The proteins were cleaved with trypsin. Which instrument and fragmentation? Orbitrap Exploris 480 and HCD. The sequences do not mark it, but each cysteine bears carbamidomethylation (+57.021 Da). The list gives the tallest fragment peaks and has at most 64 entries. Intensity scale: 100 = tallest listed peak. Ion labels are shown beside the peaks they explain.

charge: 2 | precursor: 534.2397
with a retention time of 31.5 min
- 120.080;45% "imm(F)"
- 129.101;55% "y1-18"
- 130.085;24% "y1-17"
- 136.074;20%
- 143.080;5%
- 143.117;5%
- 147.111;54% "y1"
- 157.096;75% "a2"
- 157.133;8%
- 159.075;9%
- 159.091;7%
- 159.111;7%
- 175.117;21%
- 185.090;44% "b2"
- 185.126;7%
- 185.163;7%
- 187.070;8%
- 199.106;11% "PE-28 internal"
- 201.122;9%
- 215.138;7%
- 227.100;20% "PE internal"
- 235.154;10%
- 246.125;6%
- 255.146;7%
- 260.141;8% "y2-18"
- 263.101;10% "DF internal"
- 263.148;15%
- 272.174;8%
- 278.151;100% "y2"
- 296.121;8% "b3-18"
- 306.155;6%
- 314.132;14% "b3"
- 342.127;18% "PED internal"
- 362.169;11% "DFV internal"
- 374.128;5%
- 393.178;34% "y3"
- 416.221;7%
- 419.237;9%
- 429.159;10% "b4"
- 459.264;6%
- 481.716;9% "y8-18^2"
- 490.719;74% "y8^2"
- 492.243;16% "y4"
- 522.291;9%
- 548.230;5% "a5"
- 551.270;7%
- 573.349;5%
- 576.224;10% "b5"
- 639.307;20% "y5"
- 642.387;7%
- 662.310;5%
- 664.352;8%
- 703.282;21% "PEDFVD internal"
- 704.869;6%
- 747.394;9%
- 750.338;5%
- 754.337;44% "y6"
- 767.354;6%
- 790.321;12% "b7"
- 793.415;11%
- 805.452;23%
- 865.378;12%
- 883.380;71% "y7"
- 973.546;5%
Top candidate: SPEDFVDMK
Certainty: 99%
Close rivals: none
Modifications: none | Chemical formula: C46H70N10O17S | Error: +0.7 ppm | Observed mass: 1066.465 Da | Residues whose order the peaks leave open: none